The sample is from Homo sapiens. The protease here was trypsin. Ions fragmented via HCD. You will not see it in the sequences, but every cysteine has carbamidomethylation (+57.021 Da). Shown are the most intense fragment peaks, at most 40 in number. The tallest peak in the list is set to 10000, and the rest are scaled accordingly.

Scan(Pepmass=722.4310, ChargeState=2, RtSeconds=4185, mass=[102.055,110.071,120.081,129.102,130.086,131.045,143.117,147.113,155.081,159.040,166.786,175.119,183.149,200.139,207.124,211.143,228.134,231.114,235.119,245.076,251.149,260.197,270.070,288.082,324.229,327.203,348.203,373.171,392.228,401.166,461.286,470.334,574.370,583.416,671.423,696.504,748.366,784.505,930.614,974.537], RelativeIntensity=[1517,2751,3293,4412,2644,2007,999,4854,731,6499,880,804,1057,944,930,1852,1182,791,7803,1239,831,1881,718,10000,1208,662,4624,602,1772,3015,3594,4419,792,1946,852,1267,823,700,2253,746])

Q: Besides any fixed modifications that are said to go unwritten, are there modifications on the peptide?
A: Yes. Mods: carbamylation on the N-terminus.

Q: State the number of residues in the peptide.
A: Its length is 12 residues.

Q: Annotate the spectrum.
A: y1 +K = 147.113, y2 +L = 260.197, y4 +PL = 470.334, y5 +L = 583.416, y6 +I = 696.504, y8 +PH = 930.614, b1 +[Carbamyl]-D = 159.040, b2 +E = 288.082, b3 +L = 401.166, b6 +LPH = 748.366, b8 +IL = 974.537, y1-H2O = 129.102, y1-NH3 = 130.086, b2-H2O = 270.070, a1 = 131.045, a3 = 373.171, int. LP-CO = 183.149, int. PH-CO = 207.124, int. LP = 211.143, int. PH = 235.119, int. HI = 251.149, int. LLP = 324.229, int. LPH = 348.203, int. LLPH = 461.286, int. PHILPL = 671.423, immonium E = 102.055, immonium H = 110.071

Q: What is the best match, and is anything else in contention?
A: [Carbamyl]-DELLPHILPLLK
Assignment confidence: confident, 99%

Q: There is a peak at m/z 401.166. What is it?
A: The annotation at m/z 401.166 is b3, which stands for the first 3 residues (DEL), charge 1+.

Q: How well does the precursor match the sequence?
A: -1.6 ppm, based on a calculated m/z of 722.4321.

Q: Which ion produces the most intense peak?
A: m/z 288.082, ion b2, the first 2 residues (DE), charge 1+.

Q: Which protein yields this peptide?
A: Transportin-1 (TNPO1, Q92973), residues 400 to 411.